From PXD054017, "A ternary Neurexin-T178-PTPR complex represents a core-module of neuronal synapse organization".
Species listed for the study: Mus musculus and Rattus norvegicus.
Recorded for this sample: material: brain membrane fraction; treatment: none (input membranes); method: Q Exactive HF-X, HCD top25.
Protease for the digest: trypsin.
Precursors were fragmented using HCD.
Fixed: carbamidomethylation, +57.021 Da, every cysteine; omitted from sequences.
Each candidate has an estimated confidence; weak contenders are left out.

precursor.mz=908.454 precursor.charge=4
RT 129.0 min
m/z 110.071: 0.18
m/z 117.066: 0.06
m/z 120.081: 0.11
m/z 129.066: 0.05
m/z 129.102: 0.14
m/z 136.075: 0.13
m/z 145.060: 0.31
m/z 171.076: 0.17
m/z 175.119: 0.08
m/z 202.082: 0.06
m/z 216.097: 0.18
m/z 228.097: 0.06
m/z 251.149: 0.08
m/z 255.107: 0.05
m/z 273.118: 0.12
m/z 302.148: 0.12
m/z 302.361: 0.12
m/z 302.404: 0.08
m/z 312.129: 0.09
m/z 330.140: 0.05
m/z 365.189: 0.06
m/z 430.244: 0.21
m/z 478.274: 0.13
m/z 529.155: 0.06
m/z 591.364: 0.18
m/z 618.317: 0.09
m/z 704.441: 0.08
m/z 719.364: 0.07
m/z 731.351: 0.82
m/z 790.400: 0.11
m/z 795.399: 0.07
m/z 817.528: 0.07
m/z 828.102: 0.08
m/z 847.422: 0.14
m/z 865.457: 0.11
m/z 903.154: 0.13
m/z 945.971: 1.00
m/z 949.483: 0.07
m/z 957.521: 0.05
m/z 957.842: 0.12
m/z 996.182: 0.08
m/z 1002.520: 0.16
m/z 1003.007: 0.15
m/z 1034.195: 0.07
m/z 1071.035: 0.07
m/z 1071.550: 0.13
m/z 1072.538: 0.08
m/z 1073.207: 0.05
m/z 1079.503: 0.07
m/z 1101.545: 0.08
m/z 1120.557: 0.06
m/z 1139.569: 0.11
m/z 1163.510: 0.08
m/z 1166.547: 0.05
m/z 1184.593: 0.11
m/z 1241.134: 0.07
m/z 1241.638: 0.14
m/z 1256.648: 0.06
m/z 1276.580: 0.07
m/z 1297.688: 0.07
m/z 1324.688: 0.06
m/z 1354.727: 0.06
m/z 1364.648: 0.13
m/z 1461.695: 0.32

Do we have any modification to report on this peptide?
No reportable modification.

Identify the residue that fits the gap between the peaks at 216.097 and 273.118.
The difference is 57.021, which corresponds to glycine (G), residue mass 57.021.

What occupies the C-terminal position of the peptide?
Arginine [R].

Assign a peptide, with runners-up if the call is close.
SGAGGSDNDYLILNLHIPGFKPPTSMTGATGSELGR
Probability correct: 99%

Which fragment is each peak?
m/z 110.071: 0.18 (imm(H))
m/z 117.066: 0.06 (a2)
m/z 120.081: 0.11 (imm(F))
m/z 129.066: 0.05 (int(GA))
m/z 129.102: 0.14 (n/a)
m/z 136.075: 0.13 (imm(Y))
m/z 145.060: 0.31 (b2)
m/z 171.076: 0.17 (n/a)
m/z 175.119: 0.08 (y1)
m/z 202.082: 0.06 (int(GGS))
m/z 216.097: 0.18 (b3)
m/z 228.097: 0.06 (n/a)
m/z 251.149: 0.08 (int(LH))
m/z 255.107: 0.05 (b4-H2O)
m/z 273.118: 0.12 (b4)
m/z 302.148: 0.12 (a5)
m/z 302.361: 0.12 (n/a)
m/z 302.404: 0.08 (n/a)
m/z 312.129: 0.09 (b5-H2O)
m/z 330.140: 0.05 (b5)
m/z 365.189: 0.06 (int(NLH))
m/z 430.244: 0.21 (int(PGFK))
m/z 478.274: 0.13 (int(LNLH))
m/z 529.155: 0.06 (n/a)
m/z 591.364: 0.18 (n/a)
m/z 618.317: 0.09 (y6)
m/z 704.441: 0.08 (n/a)
m/z 719.364: 0.07 (y7)
m/z 731.351: 0.82 (y15²⁺)
m/z 790.400: 0.11 (y8)
m/z 795.399: 0.07 (y16²⁺)
m/z 817.528: 0.07 (n/a)
m/z 828.102: 0.08 (n/a)
m/z 847.422: 0.14 (y9)
m/z 865.457: 0.11 (y25³⁺)
m/z 903.154: 0.13 (y26³⁺)
m/z 945.971: 1.00 (y19²⁺)
m/z 949.483: 0.07 (n/a)
m/z 957.521: 0.05 (y27³⁺)
m/z 957.842: 0.12 (y27³⁺+i)
m/z 996.182: 0.08 (n/a)
m/z 1002.520: 0.16 (y20²⁺)
m/z 1003.007: 0.15 (y20²⁺+i)
m/z 1034.195: 0.07 (n/a)
m/z 1071.035: 0.07 (y21²⁺)
m/z 1071.550: 0.13 (y21²⁺+i)
m/z 1072.538: 0.08 (n/a)
m/z 1073.207: 0.05 (n/a)
m/z 1079.503: 0.07 (y11)
m/z 1101.545: 0.08 (n/a)
m/z 1120.557: 0.06 (n/a)
m/z 1139.569: 0.11 (n/a)
m/z 1163.510: 0.08 (n/a)
m/z 1166.547: 0.05 (y12)
m/z 1184.593: 0.11 (y23²⁺)
m/z 1241.134: 0.07 (y24²⁺)
m/z 1241.638: 0.14 (y24²⁺+i)
m/z 1256.648: 0.06 (n/a)
m/z 1276.580: 0.07 (n/a)
m/z 1297.688: 0.07 (y25²⁺)
m/z 1324.688: 0.06 (n/a)
m/z 1354.727: 0.06 (n/a)
m/z 1364.648: 0.13 (y14)
m/z 1461.695: 0.32 (y15)

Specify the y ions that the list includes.
y1, y6, y7, y8, y9, y11, y12, y14, y15, y16, y19, y20, y21, y23, y24, y25, y26 and y27.

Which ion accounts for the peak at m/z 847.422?
The peak at m/z 847.422 belongs to y9, i.e. the last 9 residues (GATGSELGR), charge 1+.